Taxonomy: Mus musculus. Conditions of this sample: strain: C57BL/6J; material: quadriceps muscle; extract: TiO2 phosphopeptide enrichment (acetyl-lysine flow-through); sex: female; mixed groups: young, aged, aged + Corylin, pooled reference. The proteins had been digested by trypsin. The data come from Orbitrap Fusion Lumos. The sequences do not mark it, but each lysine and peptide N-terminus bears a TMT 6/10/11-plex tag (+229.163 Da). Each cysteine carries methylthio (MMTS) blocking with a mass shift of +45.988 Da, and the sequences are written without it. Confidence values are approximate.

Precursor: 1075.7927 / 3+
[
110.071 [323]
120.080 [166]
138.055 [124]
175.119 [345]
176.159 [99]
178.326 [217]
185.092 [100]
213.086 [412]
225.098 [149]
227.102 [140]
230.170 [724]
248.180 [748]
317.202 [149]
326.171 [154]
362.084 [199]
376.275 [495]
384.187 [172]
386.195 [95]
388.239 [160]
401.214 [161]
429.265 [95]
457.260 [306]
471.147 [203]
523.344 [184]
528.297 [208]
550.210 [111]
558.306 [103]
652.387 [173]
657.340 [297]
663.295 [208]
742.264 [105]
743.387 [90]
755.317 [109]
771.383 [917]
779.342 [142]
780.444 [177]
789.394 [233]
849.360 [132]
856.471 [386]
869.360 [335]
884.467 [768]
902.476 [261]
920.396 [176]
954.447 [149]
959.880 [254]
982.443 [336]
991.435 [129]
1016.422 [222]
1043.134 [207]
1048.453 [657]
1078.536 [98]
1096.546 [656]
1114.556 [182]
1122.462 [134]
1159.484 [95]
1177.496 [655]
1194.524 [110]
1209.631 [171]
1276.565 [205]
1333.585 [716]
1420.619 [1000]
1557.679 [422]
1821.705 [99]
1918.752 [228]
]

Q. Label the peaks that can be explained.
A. 110.07 = H immonium | 175.12 = y1 | 185.09 = PD-CO internal | 213.09 = PD internal | 225.10 = HS internal | 227.10 = PE internal | 230.17 = intact tag | 317.20 = b1 | 326.17 = IPD internal | 362.08 = PCD internal | 384.19 = y3-NH3 | 388.24 = b2 | 401.21 = y3 | 457.26 = b3-H3PO4 | 528.30 = b4-H3PO4 | 550.21 = y4 | 657.34 = b5-H3PO4 | 663.30 = y5 | 755.32 = b5 | 771.38 = b6-H3PO4 | 779.34 = y15^2 | 849.36 = y7 | 869.36 = b6 | 884.47 = b7-H3PO4 | 920.40 = y8 | 954.45 = a7 | 959.88 = y18^2 | 982.44 = b7 | 991.44 = y9 | 1016.42 = y19^2 | 1043.13 = p-H3PO4^3 | 1048.45 = y10 | 1096.55 = b9-H3PO4 | 1122.46 = y21^2 | 1159.48 = y11-H2O | 1177.50 = y11 | 1194.52 = b9 | 1209.63 = b10-H3PO4 | 1276.57 = y12 | 1333.59 = y13 | 1420.62 = y14 | 1557.68 = y15 | 1821.71 = y17 | 1918.75 = y18

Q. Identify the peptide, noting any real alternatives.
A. SAS(+79.97)AENIPDLPCDHSGVEGAAGELCPER (99%)

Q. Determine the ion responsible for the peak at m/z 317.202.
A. For m/z 317.202, the assignment is b1: the first residue (S), charge 1+.

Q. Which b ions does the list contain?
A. b1, b2, b5, b6, b7 and b9.

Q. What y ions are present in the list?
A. y1, y3, y4, y5, y7, y8, y9, y10, y11, y12, y13, y14, y15, y17, y18, y19 and y21.